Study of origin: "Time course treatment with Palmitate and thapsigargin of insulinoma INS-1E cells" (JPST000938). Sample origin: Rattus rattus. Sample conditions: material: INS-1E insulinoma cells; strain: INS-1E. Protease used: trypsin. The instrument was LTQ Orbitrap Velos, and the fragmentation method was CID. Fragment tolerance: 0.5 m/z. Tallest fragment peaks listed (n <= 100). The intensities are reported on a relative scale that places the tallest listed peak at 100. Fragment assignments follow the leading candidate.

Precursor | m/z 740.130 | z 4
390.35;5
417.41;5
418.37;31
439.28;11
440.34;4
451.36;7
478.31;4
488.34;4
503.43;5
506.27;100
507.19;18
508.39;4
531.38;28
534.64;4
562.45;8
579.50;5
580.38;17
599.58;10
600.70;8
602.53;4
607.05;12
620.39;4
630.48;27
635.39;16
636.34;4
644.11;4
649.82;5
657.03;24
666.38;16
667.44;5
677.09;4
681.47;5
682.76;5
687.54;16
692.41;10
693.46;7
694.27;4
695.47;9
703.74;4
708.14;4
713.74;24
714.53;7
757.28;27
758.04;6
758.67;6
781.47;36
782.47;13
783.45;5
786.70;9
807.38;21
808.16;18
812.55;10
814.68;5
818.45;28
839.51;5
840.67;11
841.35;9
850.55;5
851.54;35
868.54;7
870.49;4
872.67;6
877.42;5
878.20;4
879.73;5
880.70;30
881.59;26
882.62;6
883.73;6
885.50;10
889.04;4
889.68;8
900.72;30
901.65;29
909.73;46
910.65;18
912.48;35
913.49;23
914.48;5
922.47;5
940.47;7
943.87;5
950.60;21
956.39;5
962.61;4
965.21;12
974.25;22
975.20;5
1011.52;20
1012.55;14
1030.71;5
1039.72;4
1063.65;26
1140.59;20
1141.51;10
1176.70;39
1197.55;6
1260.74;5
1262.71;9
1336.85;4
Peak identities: [(439.28, "y3"), (666.38, "y5"), (781.47, "y6"), (657.03, "y8²⁺"), (807.38, "y11²⁺"), (909.73, "y13²⁺"), (607.05, "y13³⁺"), (974.25, "y14²⁺"), (818.45, "y19³⁺"), (506.27, "b4"), (912.48, "b8"), (1011.52, "b9"), (1140.59, "b10"), (1197.55, "b11"), (599.58, "b11²⁺"), (1039.72, "b16²⁺"), (840.67, "b20³⁺"), (900.72, "y13-H2O²⁺"), (965.21, "y14-H2O²⁺"), (488.34, "b4-H2O"), (880.70, "y7 or y12²⁺"), (440.34, "y3 M+1"), (507.19, "b4 M+1"), (667.44, "y5 M+1"), (782.47, "y6 M+1"), (913.49, "b8 M+1"), (1012.55, "b9 M+1"), (1141.51, "b10 M+1")]
ID: (ac)-SYGRPPPDVEGM(ox)TSLK(itraq8)VDNLTYR, 99%
Modified residues: acetylation on the N-terminus, oxidation on M12 and an iTRAQ 8-plex tag on K16 | Molecular formula: C122[13C]7H205N34[15N]O42S | Bond coverage: 11 of 22 | Observed mass: 2956.491 Da | Order not shown by the fragments: S1-R4, P5-D8, T13-L15, N19-L20, T21-R23